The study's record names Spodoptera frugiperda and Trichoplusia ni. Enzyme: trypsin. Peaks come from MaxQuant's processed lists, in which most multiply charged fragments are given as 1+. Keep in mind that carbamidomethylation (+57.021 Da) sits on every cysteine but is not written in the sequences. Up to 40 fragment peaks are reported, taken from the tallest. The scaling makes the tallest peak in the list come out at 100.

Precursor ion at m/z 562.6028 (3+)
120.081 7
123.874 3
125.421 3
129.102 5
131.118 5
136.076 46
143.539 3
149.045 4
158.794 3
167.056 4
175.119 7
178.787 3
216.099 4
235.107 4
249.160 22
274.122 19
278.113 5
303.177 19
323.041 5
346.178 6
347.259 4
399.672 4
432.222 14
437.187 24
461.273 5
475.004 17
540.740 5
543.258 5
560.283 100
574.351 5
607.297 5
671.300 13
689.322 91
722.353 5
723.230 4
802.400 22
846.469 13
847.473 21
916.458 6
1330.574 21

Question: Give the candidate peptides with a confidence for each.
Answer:
  LCYIGYNIEQEQR, very strong

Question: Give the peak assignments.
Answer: 175.119 [y1], 303.177 [y2], 432.222 [y3], 560.283 [y4], 689.322 [y5], 802.400 [y6], 916.458 [y7], 274.122 [b2], 437.187 [b3], 607.297 [b5], 543.258 [y4-17], 671.300 [y5-18], 278.113 [int. YN], 136.076 [immonium Y]